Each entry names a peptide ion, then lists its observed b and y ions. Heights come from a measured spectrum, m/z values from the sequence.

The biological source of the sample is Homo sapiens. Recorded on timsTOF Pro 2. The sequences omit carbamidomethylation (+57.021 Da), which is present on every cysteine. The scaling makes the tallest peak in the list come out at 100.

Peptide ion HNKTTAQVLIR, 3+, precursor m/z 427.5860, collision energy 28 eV
-----
252.109 27 "b2"
288.203 57 "y2"
327.172 8 "b6++"
380.204 100 "b3"
401.287 93 "y3"
481.252 15 "b4"
500.355 100 "y4"
582.299 62 "b5"
628.414 71 "y5"
653.337 9 "b6"
699.451 49 "y6"
781.395 17 "b7"
800.499 19 "y7"
901.547 27 "y8"
-----

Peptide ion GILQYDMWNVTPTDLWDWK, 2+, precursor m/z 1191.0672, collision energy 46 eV
-----
412.255 82 "b4"
448.219 100 "y3"
634.298 15 "y4"
690.346 35 "b6"
747.382 31 "y5"
821.386 34 "b7"
862.409 54 "y6"
1060.510 57 "y8"
1121.508 18 "b9"
1161.557 15 "y9"
1220.577 40 "b10"
1260.626 15 "y10"
1321.625 96 "b11"
1560.748 34 "y12"
-----

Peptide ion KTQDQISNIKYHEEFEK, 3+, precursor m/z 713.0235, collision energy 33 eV
-----
230.150 9 "b2"
276.155 25 "y2"
358.208 19 "b3"
401.209 43 "b7++"
423.224 10 "y3"
473.235 100 "b4"
491.219 61 "y7++"
514.772 34 "b9++"
552.266 66 "y4"
555.267 44 "y8++"
578.820 46 "b10++"
601.294 30 "b5"
611.809 63 "y9++"
660.351 47 "b11++"
668.830 54 "y10++"
681.309 34 "y5"
712.346 33 "y11++"
714.378 69 "b6"
728.881 46 "b12++"
768.888 31 "y12++"
793.402 80 "b13++"
801.410 20 "b7"
818.368 81 "y6"
832.918 22 "y13++"
857.923 58 "b14++"
890.431 19 "y14++"
915.453 34 "b8"
931.458 10 "b15++"
954.460 72 "y15++"
981.431 51 "y7"
995.979 61 "b16++"
1004.984 34 "y16++"
1028.537 47 "b9"
1109.526 17 "y8"
1156.632 18 "b10"
1319.695 7 "b11"
1336.653 21 "y10"
1423.685 19 "y11"
-----

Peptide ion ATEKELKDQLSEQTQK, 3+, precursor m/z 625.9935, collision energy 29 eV
-----
275.171 27 "y2"
376.219 14 "y3"
504.278 96 "y4"
559.272 54 "b5"
602.812 97 "y10++"
633.320 100 "y5"
659.354 32 "y11++"
686.851 74 "b12++"
720.352 53 "y6"
723.875 53 "y12++"
800.451 37 "b7"
852.444 15 "y14++"
961.495 13 "y8"
-----

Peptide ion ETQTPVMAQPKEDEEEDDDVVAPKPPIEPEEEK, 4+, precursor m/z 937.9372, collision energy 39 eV
-----
276.155 44 "y2"
359.156 22 "b3"
460.204 100 "b4"
534.266 20 "y9++"
631.293 46 "y5"
646.840 47 "y11++"
682.359 56 "y12++"
731.893 37 "y13++"
760.336 19 "y6"
953.968 26 "y17++"
979.420 69 "b17++"
1018.489 52 "y18++"
1067.526 12 "y9"
1083.010 21 "y19++"
1083.514 68 "b10"
1147.531 52 "y20++"
1205.045 35 "y21++"
1292.673 22 "y11"
1382.140 19 "y24++"
-----

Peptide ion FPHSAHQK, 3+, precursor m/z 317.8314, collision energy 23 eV
-----
275.171 14 "y2"
354.183 100 "y6++"
412.230 38 "y3"
483.267 23 "y4"
570.299 84 "y5"
707.358 40 "y6"
-----

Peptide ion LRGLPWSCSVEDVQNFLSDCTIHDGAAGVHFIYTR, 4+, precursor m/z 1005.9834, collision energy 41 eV
-----
327.214 29 "b3"
405.735 42 "b7++"
418.724 52 "y6++"
439.230 10 "y3"
440.298 100 "b4"
529.266 26 "b9++"
532.288 80 "y9++"
552.314 21 "y4"
567.806 54 "y10++"
578.800 50 "b10++"
643.322 37 "b11++"
699.382 20 "y5"
700.835 72 "b12++"
723.430 25 "b6"
750.369 9 "b13++"
810.462 38 "b7"
814.398 38 "b14++"
829.426 14 "y15++"
836.441 33 "y6"
871.420 43 "b15++"
935.510 31 "y7"
966.955 43 "y17++"
1001.496 70 "b17++"
1010.471 22 "y18++"
1045.012 10 "b18++"
1057.525 27 "b9"
1067.013 40 "y19++"
1140.547 23 "y20++"
1156.593 19 "b10"
1197.568 46 "y21++"
1261.598 45 "y22++"
1285.636 9 "b11"
1368.645 10 "y24++"
1443.713 21 "y13"
1444.161 39 "b25++"
1499.731 9 "b13"
1515.198 10 "b27++"
-----

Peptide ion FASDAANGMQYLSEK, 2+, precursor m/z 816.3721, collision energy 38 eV
-----
219.113 81 "b2"
363.187 44 "y3"
421.172 97 "b4"
476.271 77 "y4"
492.209 41 "b5"
563.246 45 "b6"
639.335 19 "y5"
677.289 64 "b7"
734.310 23 "b8"
767.393 91 "y6"
898.434 89 "y7"
955.455 91 "y8"
993.409 100 "b10"
1069.498 48 "y9"
1140.535 36 "y10"
1156.473 16 "b11"
1211.573 89 "y11"
1326.599 34 "y12"
1413.631 16 "y13"
-----

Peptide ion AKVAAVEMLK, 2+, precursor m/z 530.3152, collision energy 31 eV
-----
299.208 100 "b3"
520.280 80 "y4"
619.348 79 "y5"
690.385 33 "y6"
761.423 80 "y7"
860.491 64 "y8"
-----

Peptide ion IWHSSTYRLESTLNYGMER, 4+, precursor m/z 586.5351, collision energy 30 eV
-----
435.202 47 "y3"
437.230 73 "b3"
492.223 57 "y4"
492.234 12 "y8++"
637.320 28 "b10++"
655.287 26 "y5"
680.836 100 "b11++"
731.360 77 "b12++"
769.330 12 "y6"
-----

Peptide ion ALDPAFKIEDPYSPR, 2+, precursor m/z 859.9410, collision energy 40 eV
-----
300.155 42 "b3"
359.204 5 "y3"
397.208 30 "b4"
468.245 25 "b5"
615.314 30 "b6"
619.320 100 "y5"
734.347 5 "y6"
743.409 5 "b7"
856.493 11 "b8"
863.389 22 "y7"
976.473 20 "y8"
985.535 6 "b9"
1100.562 31 "b10"
1104.568 25 "y9"
1251.637 5 "y10"
1419.727 20 "y12"
1534.754 5 "y13"
-----